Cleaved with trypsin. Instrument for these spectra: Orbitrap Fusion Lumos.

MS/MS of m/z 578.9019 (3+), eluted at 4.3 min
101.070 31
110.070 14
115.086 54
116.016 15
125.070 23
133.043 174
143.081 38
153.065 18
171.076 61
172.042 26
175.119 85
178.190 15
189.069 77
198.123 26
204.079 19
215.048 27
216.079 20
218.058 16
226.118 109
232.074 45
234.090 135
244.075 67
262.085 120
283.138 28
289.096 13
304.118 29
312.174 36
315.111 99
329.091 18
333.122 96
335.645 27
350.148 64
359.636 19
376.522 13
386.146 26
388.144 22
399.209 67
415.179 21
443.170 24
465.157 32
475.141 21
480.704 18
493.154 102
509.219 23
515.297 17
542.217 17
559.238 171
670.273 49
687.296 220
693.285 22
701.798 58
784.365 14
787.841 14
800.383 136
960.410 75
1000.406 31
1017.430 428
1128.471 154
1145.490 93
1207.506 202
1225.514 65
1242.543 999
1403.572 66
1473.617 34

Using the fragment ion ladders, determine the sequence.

For the precursor at m/z 578.9019 in charge state 3+, the neutral mass is 1733.684 Da.

y-ion ladder, read starting at the C-terminus, from H2O plus a proton (19.018):
y1 175.119: +156.101 = R
y2 312.174: +137.055 = H
y3 399.209: +87.035 = S
y4 559.238: +160.029 = C(+57.02)
y5 687.296: +128.058 = Q
y6 800.383: +113.087 = L/I
y7 960.410: +160.027 = C(+57.02)
y8 1017.430: +57.020 = G
y9 1145.490: +128.060 = Q
y10 1242.543: +97.053 = P
y12 1473.617: +231.074 = tentatively A + C(+57.02), order unknown
Taking the last y ion from MH+ leaves 261.07 = tentatively C(+57.02) + T, or M(+15.99) + N, order unknown

b-ion series, N-terminus onward, starting at 1.007 (a proton):
b2 262.085: +261.078 = tentatively C(+57.02) + T, or M(+15.99) + N, order unknown
b3 333.122: +71.037 = A
b4 493.154: +160.032 = C(+57.02)

Reading, N- to C-terminus: (261.078 Da)AC[+57.0215]PQGC[+57.0215]LQC[+57.0215]SHR (unresolved stretches are given as masses). L is written for L/I.

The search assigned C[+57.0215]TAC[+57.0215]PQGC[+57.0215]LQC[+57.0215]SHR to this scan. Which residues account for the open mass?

- C[+57.0215]T: calculated 261.078, observed 261.078
The peptide's calculated mass is 1733.685 Da.

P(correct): 99%
Peak identities: 101.070 = imm(Q), 110.070 = imm(H), 133.043 = a(1), 175.119 = y(1), 198.123 = internal-PQ-CO, 204.079 = internal-AC[+57.0215]-CO, 218.058 = internal-GC[+57.0215], 226.118 = internal-PQ, 232.074 = internal-AC[+57.0215], 234.090 = a(2), 244.075 = b(2)-H2O, 262.085 = b(2), 283.138 = internal-PQG, 289.096 = internal-QC[+57.0215], 312.174 = y(2), 315.111 = b(3)-H2O, 333.122 = b(3), 386.146 = internal-C[+57.0215]PQ, 399.209 = y(3), 443.170 = internal-C[+57.0215]PQG, 465.157 = a(4), 475.141 = b(4)-H2O, 480.704 = y(7)^2, 493.154 = b(4), 509.219 = y(8)^2, 542.217 = y(4)-NH3, 559.238 = y(4), 670.273 = y(5)-NH3, 687.296 = y(5), 693.285 = y(11)-NH3^2, 701.798 = y(11)^2, 787.841 = y(13)^2, 800.383 = y(6), 960.410 = y(7), 1000.406 = y(8)-NH3, 1017.430 = y(8), 1128.471 = y(9)-NH3, 1145.490 = y(9), 1225.514 = y(10)-NH3, 1242.543 = y(10), 1473.617 = y(12)